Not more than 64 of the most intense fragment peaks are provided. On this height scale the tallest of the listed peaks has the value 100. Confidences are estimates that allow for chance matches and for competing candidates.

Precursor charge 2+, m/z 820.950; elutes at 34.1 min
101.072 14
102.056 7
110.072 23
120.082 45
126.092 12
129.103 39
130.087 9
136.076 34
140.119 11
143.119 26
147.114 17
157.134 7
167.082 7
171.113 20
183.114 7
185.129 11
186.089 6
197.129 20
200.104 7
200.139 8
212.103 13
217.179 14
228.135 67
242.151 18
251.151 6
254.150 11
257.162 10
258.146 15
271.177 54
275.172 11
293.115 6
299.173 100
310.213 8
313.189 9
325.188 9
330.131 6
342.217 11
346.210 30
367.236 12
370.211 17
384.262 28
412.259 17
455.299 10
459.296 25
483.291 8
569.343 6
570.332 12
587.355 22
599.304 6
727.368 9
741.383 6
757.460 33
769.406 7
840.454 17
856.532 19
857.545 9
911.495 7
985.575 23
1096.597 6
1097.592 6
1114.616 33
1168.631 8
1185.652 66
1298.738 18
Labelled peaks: 147.114 [y1], 275.172 [y2], 346.210 [y3], 459.296 [y4], 587.355 [y5], 171.113 [b2], 228.135 [b3], 299.173 [b4], 412.259 [b5], 483.291 [b6], 741.383 [b8], 840.454 [b9], 129.103 [y1-H2O], 130.087 [y1-NH3], 257.162 [y2-H2O], 258.146 [y2-NH3], 570.332 [y5-NH3], 143.119 [a2], 200.139 [a3], 271.177 [a4], 384.262 [a5], 455.299 [a6], 242.151 [int LGA], 313.189 [int QLA], 330.131 [int AEE], 101.072 [imm(Q)], 102.056 [imm(E)]
Top candidate: GLGAIAEEVK[Malonyl]QLAQK
Confidence: 0.99
Formula: C71H121N19O25 | Theoretical neutral mass: 1639.8781 Da | Matched intensity: 52% | Cleavages seen: 12 of 14 | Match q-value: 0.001 | Observed mass: 1639.885 Da | Stretches of unproven order: G1-L2

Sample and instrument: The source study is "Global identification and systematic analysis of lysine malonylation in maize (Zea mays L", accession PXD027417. Organism(s): Zea mays. The sample: strain: Qingnong-11; material: young leaves; time: four-leaf stage; setting: greenhouse, 25 °C; extract: anti-malonyllysine antibody enrichment of tryptic peptides. Digestion protease: trypsin. Spectra were recorded on Q Exactive Plus using HCD fragmentation.